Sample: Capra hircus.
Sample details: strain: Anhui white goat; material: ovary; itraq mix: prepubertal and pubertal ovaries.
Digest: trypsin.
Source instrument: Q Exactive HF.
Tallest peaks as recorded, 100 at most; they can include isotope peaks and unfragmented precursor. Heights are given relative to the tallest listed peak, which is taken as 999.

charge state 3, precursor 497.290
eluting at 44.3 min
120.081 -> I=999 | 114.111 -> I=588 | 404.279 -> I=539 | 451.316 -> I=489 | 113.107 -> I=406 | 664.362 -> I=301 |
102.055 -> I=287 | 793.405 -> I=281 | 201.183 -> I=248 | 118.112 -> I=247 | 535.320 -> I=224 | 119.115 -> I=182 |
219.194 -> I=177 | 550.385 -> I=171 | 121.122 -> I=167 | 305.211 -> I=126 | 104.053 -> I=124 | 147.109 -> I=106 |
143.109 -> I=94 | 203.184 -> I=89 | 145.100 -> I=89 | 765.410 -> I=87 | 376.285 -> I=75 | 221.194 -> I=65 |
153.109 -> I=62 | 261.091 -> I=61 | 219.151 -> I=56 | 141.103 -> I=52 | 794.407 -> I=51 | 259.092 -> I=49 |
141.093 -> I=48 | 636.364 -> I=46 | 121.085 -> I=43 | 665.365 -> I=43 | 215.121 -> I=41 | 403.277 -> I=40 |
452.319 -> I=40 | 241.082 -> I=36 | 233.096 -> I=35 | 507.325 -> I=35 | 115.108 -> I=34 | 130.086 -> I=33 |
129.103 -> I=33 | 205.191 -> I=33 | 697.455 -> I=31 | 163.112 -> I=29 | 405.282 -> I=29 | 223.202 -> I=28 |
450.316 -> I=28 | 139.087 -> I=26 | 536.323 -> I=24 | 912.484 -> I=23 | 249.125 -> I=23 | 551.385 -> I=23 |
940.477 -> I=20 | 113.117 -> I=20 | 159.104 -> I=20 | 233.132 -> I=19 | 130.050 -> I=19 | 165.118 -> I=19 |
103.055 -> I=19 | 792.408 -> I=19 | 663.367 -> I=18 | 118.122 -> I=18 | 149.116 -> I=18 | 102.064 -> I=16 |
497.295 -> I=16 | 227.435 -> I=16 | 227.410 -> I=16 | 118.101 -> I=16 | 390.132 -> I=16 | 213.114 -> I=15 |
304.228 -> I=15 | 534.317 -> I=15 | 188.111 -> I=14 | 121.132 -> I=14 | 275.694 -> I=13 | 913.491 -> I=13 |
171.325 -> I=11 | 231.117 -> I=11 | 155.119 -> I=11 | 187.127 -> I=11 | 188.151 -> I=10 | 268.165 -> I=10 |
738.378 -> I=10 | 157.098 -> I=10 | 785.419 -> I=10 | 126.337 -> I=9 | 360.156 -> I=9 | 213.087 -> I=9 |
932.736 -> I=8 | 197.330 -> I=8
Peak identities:
- y1, 451.316
- y2, 550.385
- y2(2+), 275.694
- y3, 697.455
- b1, 404.279
- b2, 535.320
- b3, 664.362
- b4, 793.405
- b5, 940.477
- a1, 376.285
- a2, 507.325
- a3, 636.364
- a4, 765.410
- internal ME-CO, 233.096
- internal EE-H2O, 241.082
- internal EE, 259.092
- internal ME, 261.091
- internal MEE, 390.132
- imm(E), 102.055
- imm(M), 104.053
- whole tag, 305.211
- reporter, 113.107
- reporter, 113.117
- reporter, 114.111
- reporter, 115.108
- reporter, 118.101
- reporter, 118.112
- reporter, 118.122
- reporter, 119.115
- reporter, 121.122
- b1 13C, 405.282
- y1 13C, 452.319
- b2 13C, 536.323
- y2 13C, 551.385
- b3 13C, 665.365
- b4 13C, 794.407
Top candidate: (itraq8)-VMEEFVK(itraq8)
Confidence: confident
Competing matches: n/a
Formula: C54[13C]14H112N14[15N]2O18S; Calculated monoisotopic mass: 1488.8472 Da; Bond coverage: 6 of 6; Order not fixed by the main ion series: none